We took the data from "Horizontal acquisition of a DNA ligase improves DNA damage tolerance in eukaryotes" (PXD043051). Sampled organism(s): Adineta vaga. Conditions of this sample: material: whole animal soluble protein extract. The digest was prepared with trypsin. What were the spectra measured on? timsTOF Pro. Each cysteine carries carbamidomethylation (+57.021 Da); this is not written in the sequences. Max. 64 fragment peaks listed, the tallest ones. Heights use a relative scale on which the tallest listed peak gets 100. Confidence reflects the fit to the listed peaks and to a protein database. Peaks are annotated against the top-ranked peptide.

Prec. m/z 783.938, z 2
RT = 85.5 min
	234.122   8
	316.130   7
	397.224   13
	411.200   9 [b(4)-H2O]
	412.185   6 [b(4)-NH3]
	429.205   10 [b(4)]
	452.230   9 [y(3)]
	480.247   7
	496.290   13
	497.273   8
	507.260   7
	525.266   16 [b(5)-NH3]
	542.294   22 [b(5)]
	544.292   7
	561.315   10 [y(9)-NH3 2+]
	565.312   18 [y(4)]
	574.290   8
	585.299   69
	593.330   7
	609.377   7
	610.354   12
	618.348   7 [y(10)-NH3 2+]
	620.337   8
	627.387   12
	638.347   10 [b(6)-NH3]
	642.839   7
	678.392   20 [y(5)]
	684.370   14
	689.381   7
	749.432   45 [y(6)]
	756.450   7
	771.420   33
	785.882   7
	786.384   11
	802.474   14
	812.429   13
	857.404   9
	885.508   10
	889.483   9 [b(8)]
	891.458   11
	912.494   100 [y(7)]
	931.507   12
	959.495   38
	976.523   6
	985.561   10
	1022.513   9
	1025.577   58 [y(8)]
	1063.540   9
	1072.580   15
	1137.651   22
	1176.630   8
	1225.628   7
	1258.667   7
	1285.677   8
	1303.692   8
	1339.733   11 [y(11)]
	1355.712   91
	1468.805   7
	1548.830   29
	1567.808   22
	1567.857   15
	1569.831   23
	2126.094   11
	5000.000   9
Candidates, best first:
1. LNSNLIYALLYNR, 0.99
PTMs: none
Monoisotopic mass: 1565.8566 Da
Backbone bonds with an ion: 8 of 12
Measured neutral mass: 1565.861 Da
Order not shown by the fragments: L1-N2, S3-N4, Y11-R13
Likely also present: VLPWLFQVPPTDR (2+, m/z 784.43): b(4) 496.290, y(5) 585.299, b(5) 609.377, y(6) 684.370, b(6) 756.450, y(7) 812.429, y(8) 959.495, y(9) 1072.580, y(10) 1258.667, y(11) 1355.712, y(12) 1468.805